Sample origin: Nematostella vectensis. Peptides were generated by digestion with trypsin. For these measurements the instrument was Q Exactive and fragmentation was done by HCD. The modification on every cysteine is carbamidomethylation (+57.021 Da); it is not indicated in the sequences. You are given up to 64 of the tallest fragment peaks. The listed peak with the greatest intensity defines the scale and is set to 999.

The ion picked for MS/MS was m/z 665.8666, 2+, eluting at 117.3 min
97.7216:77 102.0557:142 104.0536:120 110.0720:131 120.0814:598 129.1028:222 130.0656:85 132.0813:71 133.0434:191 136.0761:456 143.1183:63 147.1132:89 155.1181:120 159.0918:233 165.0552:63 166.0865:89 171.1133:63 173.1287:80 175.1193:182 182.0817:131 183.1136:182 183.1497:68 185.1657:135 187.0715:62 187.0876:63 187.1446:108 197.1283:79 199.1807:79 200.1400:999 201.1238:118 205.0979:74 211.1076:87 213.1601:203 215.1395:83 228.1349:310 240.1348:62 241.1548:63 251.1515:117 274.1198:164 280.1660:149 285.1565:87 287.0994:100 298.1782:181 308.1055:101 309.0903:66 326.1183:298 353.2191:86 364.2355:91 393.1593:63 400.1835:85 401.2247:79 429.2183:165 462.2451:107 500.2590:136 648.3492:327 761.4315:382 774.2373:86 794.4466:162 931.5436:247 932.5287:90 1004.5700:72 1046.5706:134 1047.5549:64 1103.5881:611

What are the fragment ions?
159.0918	imm(W)
175.1193	y1
200.1400	a2
211.1076	b2-NH3
228.1349	b2
285.1565	b3
400.1835	b4
462.2451	y3
648.3492	y5
761.4315	y6
931.5436	y8
1046.5706	y9
1103.5881	y10

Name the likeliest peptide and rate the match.
NLGDGLLSVTWR [99%]

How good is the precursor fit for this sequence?
Against the calculated m/z of 665.8593, the error is +10.9 ppm.

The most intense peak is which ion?
The annotation at m/z 200.1400 is a2, which stands for the first 2 residues (NL), charge 1+, minus CO.